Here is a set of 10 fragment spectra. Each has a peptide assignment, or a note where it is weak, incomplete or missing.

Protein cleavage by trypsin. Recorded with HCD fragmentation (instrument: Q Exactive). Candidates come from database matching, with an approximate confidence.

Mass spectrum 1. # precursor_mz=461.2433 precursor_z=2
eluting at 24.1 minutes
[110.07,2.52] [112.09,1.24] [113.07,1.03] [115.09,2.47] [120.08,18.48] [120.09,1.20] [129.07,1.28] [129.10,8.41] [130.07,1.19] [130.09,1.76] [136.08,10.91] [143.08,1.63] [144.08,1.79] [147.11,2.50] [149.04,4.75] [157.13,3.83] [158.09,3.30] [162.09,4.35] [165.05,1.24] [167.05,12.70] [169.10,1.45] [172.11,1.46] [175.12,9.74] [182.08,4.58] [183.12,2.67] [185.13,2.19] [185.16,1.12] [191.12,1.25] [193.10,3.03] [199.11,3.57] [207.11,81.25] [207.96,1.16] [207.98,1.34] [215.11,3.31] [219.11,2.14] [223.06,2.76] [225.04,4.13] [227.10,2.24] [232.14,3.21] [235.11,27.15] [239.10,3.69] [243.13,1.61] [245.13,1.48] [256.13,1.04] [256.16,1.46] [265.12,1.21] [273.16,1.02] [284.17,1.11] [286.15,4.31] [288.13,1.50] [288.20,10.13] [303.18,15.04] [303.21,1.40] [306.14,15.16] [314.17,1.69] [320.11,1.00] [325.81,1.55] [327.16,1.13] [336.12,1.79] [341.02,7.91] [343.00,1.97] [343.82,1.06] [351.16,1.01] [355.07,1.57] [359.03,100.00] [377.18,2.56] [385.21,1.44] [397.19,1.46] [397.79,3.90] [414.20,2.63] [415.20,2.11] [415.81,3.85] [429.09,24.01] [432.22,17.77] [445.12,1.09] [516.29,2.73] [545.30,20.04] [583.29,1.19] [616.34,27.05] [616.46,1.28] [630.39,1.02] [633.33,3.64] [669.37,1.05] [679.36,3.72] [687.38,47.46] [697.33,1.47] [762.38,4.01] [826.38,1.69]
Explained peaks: y1 +R = 175.12, y2 +G = 232.14, y3 +A = 303.18, y4 +E = 432.22, y5 +I = 545.30, y5(2+) = 273.16, y6 +A = 616.34, y7 +A = 687.38, b2 +SF = 235.11, b3 +A = 306.14, b4 +A = 377.18, y1-17 = 158.09, y2-17 = 215.11, y3-17 = 286.15, y7-18 = 669.37, b3-18 = 288.13, a2 = 207.11, int(AA-28) = 115.09, int(AG) = 129.07, int(AA) = 143.08, int(AI-28) = 157.13, int(AI) = 185.13, int(FA-28) = 191.12, int(FA) = 219.11, int(IE) = 243.13, int(AAI) = 256.16, int(AIE) = 314.17, int(AAIE) = 385.21, imm. R-17 = 112.09, imm. F = 120.08
ID: SFAAIEAGR
Assignment confidence: 0.99
Calculated mass: 920.4716 Da
Precursor error: +0.5 ppm
Bond coverage: 7 of 8
Order not fixed by the main ion series: S1-F2

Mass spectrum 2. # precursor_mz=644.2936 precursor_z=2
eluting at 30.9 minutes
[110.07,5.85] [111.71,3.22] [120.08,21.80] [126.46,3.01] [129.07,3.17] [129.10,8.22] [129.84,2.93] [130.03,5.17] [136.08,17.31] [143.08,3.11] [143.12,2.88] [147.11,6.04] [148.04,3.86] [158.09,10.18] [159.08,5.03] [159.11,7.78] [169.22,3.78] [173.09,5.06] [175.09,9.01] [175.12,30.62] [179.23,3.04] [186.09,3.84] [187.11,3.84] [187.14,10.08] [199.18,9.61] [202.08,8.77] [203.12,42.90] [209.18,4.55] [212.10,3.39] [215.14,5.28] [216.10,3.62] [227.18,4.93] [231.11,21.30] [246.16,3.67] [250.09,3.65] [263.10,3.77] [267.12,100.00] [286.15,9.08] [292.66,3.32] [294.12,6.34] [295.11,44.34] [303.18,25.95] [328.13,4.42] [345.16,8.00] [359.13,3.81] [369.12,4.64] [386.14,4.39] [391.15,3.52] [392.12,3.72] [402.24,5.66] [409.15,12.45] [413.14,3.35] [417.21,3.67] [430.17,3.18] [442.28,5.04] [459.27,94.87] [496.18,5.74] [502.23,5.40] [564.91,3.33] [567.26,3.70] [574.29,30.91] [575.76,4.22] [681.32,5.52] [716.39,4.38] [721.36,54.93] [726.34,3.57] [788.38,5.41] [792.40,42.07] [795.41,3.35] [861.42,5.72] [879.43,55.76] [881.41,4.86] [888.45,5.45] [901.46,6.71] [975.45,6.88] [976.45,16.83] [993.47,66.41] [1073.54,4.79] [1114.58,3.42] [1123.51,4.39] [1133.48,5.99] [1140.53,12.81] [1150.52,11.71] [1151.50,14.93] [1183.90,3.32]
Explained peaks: y1 +R = 175.12, y2 +A = 246.16, y3 +G = 303.18, y4 +V = 402.24, y5 +G = 459.27, y6 +D = 574.29, y7 +F = 721.36, y8 +A = 792.40, y9 +S = 879.43, y10 +N = 993.47, y11 +F = 1140.53, b2 +M[Oxidation]F = 295.11, b3 +N = 409.15, b4 +S = 496.18, y3-17 = 286.15, y9-18 = 861.42, y10-18 = 975.45, y10-17 = 976.45, y11-17 = 1123.51, b2-64 = 231.11, b3-64 = 345.16, b3-18 = 391.15, b3-17 = 392.12, a2 = 267.12, int(GA) = 129.07, int(SA) = 159.08, int(NS) = 202.08, int(FD) = 263.10, imm. F = 120.08
ID: M[Oxidation]FNSAFDGVGAR
Assignment confidence: 0.99
Calculated mass: 1286.5714 Da
Precursor error: +1.0 ppm
Bond coverage: 11 of 11
Order not fixed by the main ion series: none

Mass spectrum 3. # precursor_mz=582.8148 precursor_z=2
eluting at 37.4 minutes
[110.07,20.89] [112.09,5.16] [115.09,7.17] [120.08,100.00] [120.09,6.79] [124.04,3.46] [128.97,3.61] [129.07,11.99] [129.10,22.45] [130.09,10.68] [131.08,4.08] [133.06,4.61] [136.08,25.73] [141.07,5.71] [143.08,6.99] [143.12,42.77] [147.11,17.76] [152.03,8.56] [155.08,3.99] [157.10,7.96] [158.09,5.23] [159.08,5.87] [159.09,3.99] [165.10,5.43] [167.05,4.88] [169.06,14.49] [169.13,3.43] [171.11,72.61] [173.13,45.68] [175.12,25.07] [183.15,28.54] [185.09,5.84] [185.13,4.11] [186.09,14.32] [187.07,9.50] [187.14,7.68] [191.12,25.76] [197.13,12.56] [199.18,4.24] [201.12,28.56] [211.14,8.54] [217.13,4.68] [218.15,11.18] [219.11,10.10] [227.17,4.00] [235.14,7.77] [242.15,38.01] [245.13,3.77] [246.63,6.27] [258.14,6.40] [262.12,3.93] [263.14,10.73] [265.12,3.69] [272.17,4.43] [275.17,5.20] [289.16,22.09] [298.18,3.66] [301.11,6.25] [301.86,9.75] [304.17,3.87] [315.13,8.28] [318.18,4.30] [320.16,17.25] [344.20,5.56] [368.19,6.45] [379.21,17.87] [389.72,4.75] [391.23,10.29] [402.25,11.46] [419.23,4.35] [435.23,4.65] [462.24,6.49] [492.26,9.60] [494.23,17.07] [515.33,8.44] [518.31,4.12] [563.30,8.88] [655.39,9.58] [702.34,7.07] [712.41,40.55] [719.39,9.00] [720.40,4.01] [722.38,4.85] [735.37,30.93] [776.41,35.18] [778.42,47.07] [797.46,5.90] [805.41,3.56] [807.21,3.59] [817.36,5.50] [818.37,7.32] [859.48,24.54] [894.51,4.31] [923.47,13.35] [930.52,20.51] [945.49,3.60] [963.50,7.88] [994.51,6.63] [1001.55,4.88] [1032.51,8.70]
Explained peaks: y1 +R = 175.12, y3 +GG = 289.16, y4 +I = 402.25, y5 +L = 515.33, y7 +GM[Oxidation] = 719.39, y8 +G = 776.41, y9 +F = 923.47, y9(2+) = 462.24, y10 +A = 994.51, b2 +VA = 171.11, b3 +A = 242.15, y1-17 = 158.09, y7-64 = 655.39, y8-64 = 712.41, y9-64 = 859.48, y10-64 = 930.52, y11-64 = 1001.55, a2 = 143.12, int(FGG) = 262.12, imm. R-17 = 112.09, imm. F = 120.08
ID: VAAFGGM[Oxidation]LIGGR
Assignment confidence: 0.99
Calculated mass: 1163.6121 Da
Precursor error: +2.5 ppm
Bond coverage: 8 of 11
Order not fixed by the main ion series: V1-A2, G6-M7

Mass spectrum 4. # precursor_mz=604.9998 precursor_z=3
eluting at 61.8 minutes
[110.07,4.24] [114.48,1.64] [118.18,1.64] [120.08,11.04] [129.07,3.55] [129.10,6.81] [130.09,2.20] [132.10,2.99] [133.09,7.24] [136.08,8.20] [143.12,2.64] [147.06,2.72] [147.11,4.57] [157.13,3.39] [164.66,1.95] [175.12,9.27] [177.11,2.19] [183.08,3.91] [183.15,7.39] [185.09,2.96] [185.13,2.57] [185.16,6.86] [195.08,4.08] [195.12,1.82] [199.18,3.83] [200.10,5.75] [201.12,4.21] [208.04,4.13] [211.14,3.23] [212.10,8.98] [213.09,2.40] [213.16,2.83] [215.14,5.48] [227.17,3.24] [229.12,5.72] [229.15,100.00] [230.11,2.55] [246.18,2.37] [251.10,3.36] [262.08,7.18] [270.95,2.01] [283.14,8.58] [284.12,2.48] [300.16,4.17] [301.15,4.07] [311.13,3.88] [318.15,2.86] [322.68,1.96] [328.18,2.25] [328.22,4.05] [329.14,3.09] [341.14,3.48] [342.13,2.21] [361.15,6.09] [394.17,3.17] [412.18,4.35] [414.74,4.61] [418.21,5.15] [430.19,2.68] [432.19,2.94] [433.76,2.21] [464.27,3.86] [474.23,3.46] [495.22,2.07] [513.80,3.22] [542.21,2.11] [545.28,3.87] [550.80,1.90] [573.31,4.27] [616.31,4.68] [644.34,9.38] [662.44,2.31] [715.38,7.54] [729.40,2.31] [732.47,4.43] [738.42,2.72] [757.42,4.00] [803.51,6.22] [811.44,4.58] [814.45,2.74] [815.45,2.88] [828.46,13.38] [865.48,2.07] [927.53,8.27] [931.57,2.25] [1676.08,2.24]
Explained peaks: y1 +L = 132.10, y2 +P = 229.15, b2 +IV = 213.16, b4 +NM[Oxidation] = 474.23, b5 +V = 573.31, b6 +A = 644.34, b7 +L = 757.42, b8 +A = 828.46, b9 +V = 927.53, y2-18 = 211.14, b8-17 = 811.44, a2 = 185.16, int(AQT-18) = 283.14, int(VEA) = 300.16, int(AQT) = 301.15, int(EAQ-18) = 311.13, int(M[Oxidation]VA) = 318.15, int(VVE) = 328.18, int(EAQ) = 329.14, int(VNM[Oxidation]) = 361.15, int(EAQT) = 430.19, int(NM[Oxidation]VA) = 432.19
ID: IVNM[Oxidation]VALAVVEAQTEPL
Assignment confidence: 0.99
Calculated mass: 1811.9703 Da
Precursor error: +4.0 ppm
Bond coverage: 9 of 16
Order not fixed by the main ion series: I1-V2, N3-M4, V10-E15

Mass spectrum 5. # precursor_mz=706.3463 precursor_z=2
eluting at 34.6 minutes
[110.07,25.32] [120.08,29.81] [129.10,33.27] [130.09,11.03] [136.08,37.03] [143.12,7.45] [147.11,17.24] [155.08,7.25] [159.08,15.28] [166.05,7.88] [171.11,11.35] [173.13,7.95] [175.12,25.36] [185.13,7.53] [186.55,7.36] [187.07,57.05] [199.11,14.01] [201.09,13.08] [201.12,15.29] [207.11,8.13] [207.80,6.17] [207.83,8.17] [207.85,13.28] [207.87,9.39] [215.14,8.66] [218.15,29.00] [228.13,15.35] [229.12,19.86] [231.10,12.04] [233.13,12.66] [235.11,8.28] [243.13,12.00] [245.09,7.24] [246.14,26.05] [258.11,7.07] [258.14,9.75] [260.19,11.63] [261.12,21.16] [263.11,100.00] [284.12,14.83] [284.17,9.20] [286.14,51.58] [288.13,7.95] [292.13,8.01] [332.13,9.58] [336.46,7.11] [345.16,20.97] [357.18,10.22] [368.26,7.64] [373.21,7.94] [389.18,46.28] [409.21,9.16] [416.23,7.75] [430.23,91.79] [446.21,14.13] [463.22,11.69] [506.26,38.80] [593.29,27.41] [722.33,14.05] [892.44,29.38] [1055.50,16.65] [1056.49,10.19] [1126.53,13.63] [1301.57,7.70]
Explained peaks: y1 +K = 147.11, y2 +A = 218.15, y4 +PD = 430.23, y5 +Y = 593.29, y6 +E = 722.33, y8 +GL = 892.44, y9 +Y = 1055.50, y10 +A = 1126.53, b2 +GE = 187.07, b3 +V = 286.14, b4 +A = 357.18, y1-18 = 129.10, y1-17 = 130.09, y2-17 = 201.12, y7-18(2+) = 409.21, a2 = 159.08, a3 = 258.14, int(PDA) = 284.12, int(AYG) = 292.13, int(EVAY) = 463.22, imm. Y = 136.08
ID: GEVAYGLEYPDAK
Assignment confidence: 0.90
Calculated mass: 1410.6667 Da
Precursor error: +8.0 ppm
Bond coverage: 9 of 12
Order not fixed by the main ion series: G1-E2, G6-L7, P10-D11

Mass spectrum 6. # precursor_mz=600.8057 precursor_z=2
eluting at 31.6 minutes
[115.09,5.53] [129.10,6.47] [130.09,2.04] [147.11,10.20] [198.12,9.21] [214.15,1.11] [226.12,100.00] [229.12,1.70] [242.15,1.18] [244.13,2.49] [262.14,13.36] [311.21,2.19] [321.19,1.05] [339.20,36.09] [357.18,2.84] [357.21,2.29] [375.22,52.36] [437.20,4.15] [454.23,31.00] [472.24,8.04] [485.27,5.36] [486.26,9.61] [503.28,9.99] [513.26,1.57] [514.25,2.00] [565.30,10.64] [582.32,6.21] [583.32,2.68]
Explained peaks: b2 +ID = 229.12
ID: IDAPFAGDAPAR
Assignment confidence: 0.45

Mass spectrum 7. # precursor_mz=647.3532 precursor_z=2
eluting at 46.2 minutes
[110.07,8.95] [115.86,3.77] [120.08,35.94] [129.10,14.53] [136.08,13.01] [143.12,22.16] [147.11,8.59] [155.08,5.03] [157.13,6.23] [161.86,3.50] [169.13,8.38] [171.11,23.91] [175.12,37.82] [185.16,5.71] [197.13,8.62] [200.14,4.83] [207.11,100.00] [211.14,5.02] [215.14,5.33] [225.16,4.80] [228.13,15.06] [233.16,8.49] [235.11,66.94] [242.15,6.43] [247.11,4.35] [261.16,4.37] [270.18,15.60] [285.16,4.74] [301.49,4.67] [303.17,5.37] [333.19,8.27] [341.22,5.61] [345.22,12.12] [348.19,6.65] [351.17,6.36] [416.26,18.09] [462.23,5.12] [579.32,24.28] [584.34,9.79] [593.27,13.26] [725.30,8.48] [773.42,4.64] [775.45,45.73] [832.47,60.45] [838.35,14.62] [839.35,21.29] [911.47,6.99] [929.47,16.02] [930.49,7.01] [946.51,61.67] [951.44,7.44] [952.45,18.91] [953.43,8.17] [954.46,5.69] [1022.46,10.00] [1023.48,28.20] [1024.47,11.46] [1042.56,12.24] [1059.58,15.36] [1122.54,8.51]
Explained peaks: y1 +R = 175.12, y3 +GL = 345.22, y4 +A = 416.26, y5 +Y = 579.32, y7 +PV = 775.45, y8 +G = 832.47, y9 +N = 946.51, y10 +L = 1059.58, b2 +SF = 235.11, b3 +L = 348.19, b4 +N = 462.23, y9-17 = 929.47, y10-17 = 1042.56, a2 = 207.11, int(GL-28) = 143.12, int(GP) = 155.08, int(PV-28) = 169.13, int(GL) = 171.11, int(PV) = 197.13, int(LN-28) = 200.14, int(LN) = 228.13, int(FL-28) = 233.16, int(AGL) = 242.15, int(FL) = 261.16, int(LNG) = 285.16, imm. F = 120.08, imm. Y = 136.08
ID: SFLNGPVYAGLR
Assignment confidence: 0.99
Calculated mass: 1292.6877 Da
Precursor error: +3.2 ppm
Bond coverage: 8 of 11
Order not fixed by the main ion series: S1-F2, P6-V7, G10-L11

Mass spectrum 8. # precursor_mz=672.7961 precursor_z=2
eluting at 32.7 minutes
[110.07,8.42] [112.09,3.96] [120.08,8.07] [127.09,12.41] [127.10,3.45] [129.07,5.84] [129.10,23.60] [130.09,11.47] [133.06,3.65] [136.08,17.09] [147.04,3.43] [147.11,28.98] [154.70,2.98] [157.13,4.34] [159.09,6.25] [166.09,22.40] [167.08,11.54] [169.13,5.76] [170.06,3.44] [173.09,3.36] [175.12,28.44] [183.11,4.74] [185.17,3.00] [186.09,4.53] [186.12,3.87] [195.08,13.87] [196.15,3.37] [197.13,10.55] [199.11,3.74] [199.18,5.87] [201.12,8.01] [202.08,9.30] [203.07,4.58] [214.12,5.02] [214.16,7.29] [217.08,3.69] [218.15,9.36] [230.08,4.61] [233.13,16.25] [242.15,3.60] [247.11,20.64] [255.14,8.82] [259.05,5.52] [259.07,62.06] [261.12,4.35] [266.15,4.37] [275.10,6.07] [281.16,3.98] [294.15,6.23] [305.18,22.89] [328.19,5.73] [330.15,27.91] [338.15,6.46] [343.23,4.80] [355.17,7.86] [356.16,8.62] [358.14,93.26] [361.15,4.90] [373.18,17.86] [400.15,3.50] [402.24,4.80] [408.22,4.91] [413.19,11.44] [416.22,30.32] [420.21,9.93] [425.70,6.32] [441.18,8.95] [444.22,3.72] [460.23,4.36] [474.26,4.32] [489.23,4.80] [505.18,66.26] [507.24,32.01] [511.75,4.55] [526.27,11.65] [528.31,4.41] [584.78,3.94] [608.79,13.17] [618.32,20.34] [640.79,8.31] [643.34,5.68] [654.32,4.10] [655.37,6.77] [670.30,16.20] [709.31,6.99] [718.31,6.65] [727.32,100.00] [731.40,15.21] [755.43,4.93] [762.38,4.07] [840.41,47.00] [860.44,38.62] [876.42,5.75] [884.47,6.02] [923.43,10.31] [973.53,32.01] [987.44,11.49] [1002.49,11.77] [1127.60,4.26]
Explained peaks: y1 +K = 147.11, y2 +A = 218.15, y3 +S = 305.18, y4 +D = 420.21, y5 +S = 507.24, y6 +Y = 670.30, y7 +G = 727.32, y8 +I = 840.41, y9 +M[Oxidation] = 987.44, b2 +[Gln->pyro-Glu]-QM[Oxidation] = 259.07, b3 +V = 358.14, b4 +M[Oxidation] = 505.18, y1-18 = 129.10, y1-17 = 130.09, y2-17 = 201.12, y5-18 = 489.23, y7-18 = 709.31, b2-64 = 195.08, b3-64 = 294.15, b4-64 = 441.18, a3 = 330.15, precursor-64(2+) = 640.79, int(SD) = 203.07, int(M[Oxidation]I-28) = 233.13, int(M[Oxidation]V) = 247.11, int(M[Oxidation]I) = 261.12, imm. Y = 136.08
ID: [Gln->pyro-Glu]-QM[Oxidation]VM[Oxidation]IGYSDSAK
Assignment confidence: 0.99
Calculated mass: 1343.5737 Da
Precursor error: +2.9 ppm
Bond coverage: 10 of 11
Order not fixed by the main ion series: Q1-M2

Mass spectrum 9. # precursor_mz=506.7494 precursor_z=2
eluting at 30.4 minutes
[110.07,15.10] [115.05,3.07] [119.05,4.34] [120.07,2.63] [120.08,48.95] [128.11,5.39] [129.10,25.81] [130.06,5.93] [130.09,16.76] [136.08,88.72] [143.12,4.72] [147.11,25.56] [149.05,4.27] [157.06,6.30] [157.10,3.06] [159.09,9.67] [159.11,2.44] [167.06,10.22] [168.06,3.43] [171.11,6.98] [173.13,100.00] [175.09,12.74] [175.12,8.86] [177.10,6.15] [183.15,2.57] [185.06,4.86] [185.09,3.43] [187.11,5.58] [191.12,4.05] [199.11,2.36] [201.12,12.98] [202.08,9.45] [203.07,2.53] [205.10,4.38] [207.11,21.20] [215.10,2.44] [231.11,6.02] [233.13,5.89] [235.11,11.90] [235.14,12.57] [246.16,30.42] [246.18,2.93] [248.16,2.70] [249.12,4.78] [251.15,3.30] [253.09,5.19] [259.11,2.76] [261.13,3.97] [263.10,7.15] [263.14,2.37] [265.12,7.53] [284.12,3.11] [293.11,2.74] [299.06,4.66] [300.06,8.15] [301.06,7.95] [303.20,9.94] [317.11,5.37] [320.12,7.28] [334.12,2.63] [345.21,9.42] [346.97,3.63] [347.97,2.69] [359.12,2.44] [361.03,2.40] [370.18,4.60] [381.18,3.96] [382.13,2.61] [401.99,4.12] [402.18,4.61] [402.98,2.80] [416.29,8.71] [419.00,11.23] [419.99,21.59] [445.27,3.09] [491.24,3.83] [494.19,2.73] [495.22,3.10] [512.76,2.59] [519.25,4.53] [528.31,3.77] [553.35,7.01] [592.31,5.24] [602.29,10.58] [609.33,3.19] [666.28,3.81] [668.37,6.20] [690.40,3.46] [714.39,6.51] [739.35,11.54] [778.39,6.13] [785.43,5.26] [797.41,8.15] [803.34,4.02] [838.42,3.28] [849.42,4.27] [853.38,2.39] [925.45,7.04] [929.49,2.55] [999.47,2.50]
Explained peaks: y1 +K = 147.11, y4 +NAI = 445.27, y5 +M[Oxidation] = 592.31, y6 +W = 778.39, y7 +A = 849.42, b2 +YA = 235.11, y1-18 = 129.10, y1-17 = 130.09, y5-64 = 528.31, y6-64 = 714.39, y6-17(2+) = 381.18, y7-64 = 785.43, a2 = 207.11, imm. Y = 136.08, imm. W = 159.09
ID: YAWM[Oxidation]NAIK
Assignment confidence: 0.99
Calculated mass: 1011.4848 Da
Precursor error: -0.5 ppm
Bond coverage: 5 of 7
Order not fixed by the main ion series: N5-I7

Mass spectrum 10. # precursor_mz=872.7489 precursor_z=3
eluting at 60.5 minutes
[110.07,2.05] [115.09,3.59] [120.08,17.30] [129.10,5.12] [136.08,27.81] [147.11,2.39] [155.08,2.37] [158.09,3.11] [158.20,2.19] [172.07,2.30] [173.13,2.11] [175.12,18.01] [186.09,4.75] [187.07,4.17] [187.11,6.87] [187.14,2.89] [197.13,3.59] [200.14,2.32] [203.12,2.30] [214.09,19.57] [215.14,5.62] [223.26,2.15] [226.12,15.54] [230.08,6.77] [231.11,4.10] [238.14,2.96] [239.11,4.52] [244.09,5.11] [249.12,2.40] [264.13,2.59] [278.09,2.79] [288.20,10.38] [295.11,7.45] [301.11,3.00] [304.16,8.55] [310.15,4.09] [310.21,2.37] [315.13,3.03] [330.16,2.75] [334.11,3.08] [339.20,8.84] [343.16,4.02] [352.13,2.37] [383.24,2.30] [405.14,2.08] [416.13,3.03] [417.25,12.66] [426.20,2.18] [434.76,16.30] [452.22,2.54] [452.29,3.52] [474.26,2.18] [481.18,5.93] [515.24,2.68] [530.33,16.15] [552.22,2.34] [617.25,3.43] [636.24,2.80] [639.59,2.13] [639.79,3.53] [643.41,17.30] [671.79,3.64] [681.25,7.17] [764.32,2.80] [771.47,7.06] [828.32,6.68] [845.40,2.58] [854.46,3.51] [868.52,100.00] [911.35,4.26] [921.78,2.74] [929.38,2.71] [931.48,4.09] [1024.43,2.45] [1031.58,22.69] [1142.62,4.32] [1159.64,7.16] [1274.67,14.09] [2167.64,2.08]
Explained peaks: y1 +R = 175.12, y2 +E = 304.16, y3 +L = 417.25, y4 +L = 530.33, y5 +I = 643.41, y6 +Q = 771.47, y7 +P = 868.52, y7(2+) = 434.76, y8 +Y = 1031.58, y9 +Q = 1159.64, y10 +D = 1274.67, b2 +FM[Oxidation] = 295.11, b3 +G = 352.13, b4 +E = 481.18, b5 +A = 552.22, b6 +E = 681.25, b7 +F = 828.32, b8 +T = 929.38, y1-17 = 158.09, y9-17 = 1142.62, b2-64 = 231.11, b6-64 = 617.25, b8-18 = 911.35, b9-18 = 1024.43, int(NA) = 186.09, int(GE) = 187.07, int(TI-28) = 187.14, int(TI-18) = 197.13, int(TI) = 215.14, int(PQ) = 226.12, int(DN) = 230.08, int(DQ) = 244.09, int(FT) = 249.12, int(DNA) = 301.11, int(ADQ) = 315.13, int(TID) = 330.16, int(M[Oxidation]GE) = 334.11, int(PQI) = 339.20, int(IDN) = 343.16, int(M[Oxidation]GEA) = 405.14, int(PQIL) = 452.29, imm. F = 120.08, imm. Y = 136.08
ID: FM[Oxidation]GEAEFTIDNADQYPQILLER
Assignment confidence: 0.50
Runners-up: FM[Oxidation]GEAEFTLDNADQYPQILLER, 0.50
These differ only by I and L, which have the same mass.